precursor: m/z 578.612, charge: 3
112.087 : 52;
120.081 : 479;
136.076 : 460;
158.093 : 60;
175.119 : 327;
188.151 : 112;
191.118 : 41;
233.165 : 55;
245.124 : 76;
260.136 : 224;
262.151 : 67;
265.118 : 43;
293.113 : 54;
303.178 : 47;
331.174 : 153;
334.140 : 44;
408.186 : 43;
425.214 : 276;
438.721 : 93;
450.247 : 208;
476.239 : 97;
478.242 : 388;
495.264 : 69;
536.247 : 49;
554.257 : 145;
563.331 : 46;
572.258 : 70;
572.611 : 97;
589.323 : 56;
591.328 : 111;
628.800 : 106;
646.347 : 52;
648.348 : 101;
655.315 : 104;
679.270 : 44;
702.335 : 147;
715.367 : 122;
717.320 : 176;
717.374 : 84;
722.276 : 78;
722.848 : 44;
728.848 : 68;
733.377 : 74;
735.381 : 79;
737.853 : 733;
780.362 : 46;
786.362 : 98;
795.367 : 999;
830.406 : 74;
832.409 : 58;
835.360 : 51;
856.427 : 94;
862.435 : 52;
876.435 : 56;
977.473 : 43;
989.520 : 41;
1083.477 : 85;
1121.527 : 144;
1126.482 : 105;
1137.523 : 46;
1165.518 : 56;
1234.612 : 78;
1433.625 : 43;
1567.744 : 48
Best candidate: none found
Observed mass: 1732.814 Da

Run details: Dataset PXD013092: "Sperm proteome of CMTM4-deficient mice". Source species: Mus musculus. Recorded for this sample: material: sperm; itraq mix: Cmtm4 knockout and wild type. Digested with trypsin. Spectra from Q Exactive.